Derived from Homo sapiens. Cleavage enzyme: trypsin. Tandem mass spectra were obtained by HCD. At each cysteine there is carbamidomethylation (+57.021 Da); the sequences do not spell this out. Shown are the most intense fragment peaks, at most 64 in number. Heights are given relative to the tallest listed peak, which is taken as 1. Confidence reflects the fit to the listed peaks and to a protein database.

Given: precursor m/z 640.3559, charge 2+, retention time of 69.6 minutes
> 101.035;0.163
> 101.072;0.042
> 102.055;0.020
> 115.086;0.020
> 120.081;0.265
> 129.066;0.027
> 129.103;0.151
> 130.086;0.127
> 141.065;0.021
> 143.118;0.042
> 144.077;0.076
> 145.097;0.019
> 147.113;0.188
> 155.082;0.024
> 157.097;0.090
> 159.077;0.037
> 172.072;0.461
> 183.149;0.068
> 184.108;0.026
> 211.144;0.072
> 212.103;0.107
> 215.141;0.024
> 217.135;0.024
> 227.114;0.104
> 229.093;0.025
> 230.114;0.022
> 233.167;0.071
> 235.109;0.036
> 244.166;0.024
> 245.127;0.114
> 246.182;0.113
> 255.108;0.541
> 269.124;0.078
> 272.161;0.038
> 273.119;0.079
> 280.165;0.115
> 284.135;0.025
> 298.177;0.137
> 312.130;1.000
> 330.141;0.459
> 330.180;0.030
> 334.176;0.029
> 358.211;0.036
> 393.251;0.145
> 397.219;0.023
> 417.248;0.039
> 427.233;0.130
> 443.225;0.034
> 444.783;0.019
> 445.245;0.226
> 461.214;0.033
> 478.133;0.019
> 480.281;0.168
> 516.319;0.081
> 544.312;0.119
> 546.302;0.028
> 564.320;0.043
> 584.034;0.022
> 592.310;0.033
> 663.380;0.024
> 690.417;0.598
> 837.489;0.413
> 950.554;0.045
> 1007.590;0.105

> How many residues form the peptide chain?
12 residues in total.

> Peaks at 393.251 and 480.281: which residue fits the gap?
Peak-to-peak difference 87.030; matches serine (S), residue mass 87.032.

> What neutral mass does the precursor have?
1278.697 Da, i.e. (m/z − 1.00728) × 2.

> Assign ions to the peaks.
147.113 → y1
246.182 → y2
393.251 → y3
480.281 → y4
690.417 → y6
837.489 → y7
1007.590 → y9
101.035 → b1
172.072 → b2
273.119 → b3
330.141 → b4
443.225 → b5
129.103 → y1-H2O
130.086 → y1-NH3
255.108 → b3-H2O
312.130 → b4-H2O
144.077 → a2
245.127 → a3
141.065 → int TG-H2O
159.077 → int TG
183.149 → int PL-CO
211.144 → int PL
212.103 → int ATG-H2O
230.114 → int ATG
235.109 → int SF
272.161 → int TGI
280.165 → int PLS-H2O
298.177 → int PLS
334.176 → int SFV
358.211 → int IFP
445.245 → int FPLS
544.312 → int PLSFV
120.081 → imm F

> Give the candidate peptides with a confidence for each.
- (+43.01)-GATGIFPLSFVK: near certain, 99%